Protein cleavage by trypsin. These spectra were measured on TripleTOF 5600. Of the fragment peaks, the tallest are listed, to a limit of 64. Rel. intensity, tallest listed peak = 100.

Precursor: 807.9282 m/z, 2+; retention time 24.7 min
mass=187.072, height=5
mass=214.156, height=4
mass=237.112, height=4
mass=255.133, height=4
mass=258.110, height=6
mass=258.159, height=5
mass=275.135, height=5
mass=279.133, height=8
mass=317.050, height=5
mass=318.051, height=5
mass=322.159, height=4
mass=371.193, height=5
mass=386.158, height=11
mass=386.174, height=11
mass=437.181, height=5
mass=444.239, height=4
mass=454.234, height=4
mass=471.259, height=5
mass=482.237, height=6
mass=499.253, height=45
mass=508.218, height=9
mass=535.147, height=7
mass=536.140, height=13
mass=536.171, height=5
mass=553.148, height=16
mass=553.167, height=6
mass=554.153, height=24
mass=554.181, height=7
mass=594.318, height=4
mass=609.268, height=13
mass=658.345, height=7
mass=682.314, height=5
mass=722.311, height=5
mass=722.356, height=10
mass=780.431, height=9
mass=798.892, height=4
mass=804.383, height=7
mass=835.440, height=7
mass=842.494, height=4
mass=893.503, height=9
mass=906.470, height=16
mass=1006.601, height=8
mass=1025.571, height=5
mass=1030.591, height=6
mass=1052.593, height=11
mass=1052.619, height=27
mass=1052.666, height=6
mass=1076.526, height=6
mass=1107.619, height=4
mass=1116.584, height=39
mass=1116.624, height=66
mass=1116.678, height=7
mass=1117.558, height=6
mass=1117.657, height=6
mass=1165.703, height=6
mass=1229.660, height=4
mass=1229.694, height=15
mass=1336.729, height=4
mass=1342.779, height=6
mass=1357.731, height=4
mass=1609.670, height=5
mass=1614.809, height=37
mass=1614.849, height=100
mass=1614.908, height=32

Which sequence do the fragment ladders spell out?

The precursor has m/z 807.9282 and charge 2+, which gives a neutral mass of 1613.842 Da.

Take water plus a proton (19.018) as the start and read the y series from the C-terminus:
y2 322.159: +303.141 = possibly M(+15.99) + R (order not shown)
y3 437.181: +115.022 = D
y4 508.218: +71.037 = A
y5 609.268: +101.050 = T
y6 722.356: +113.088 = L/I
y7 835.440: +113.084 = L/I
y8 906.470: +71.030 = A
y10 1116.624: +210.154 = possibly L/I + P (order not shown)
y11 1229.694: +113.070 = L/I
Difference between MH+ and the last y ion: 385.16 = an unread stretch

b ions, from the N-terminus, starting at a proton (1.007):
b? 187.072: +186.065 = possibly W, or A + D, or E + G (order not shown)
b? 258.110: +71.038 = A
b? 386.174: +128.064 = Q
b? 499.253: +113.079 = L/I
b? 780.431: +281.178 = an unread stretch
b? 893.503: +113.072 = L/I
b? 1006.601: +113.098 = L/I

Combined: (186.065 Da)AQL(210.154 Da)ALLTAD(303.141 Da). These steps give only the mass of each gap. I and L are not distinguished.

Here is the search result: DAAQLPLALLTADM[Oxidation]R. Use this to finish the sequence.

DA weighs 186.064, for the gap of 186.065.
PL weighs 210.137, for the gap of 210.154.
M[Oxidation]R weighs 303.137, for the gap of 303.141.
The whole peptide comes to 1613.845 Da, against 1613.842 measured.

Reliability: 0.99
Annotation: b2 187.072, b3 258.110, y2-64 258.159, y2 322.159, b4 386.174, y3 437.181, a5 471.259, b5-17 482.237, b5 499.253, y4 508.218, y5 609.268, y6-64 658.345, y6 722.356, b8 780.431, y7 835.440, b9 893.503, y8 906.470, b10 1006.601, y10-64 1052.619, b11 1107.619, y10 1116.624, y11-64 1165.703, y11 1229.694, y12 1357.731, precursor 1614.849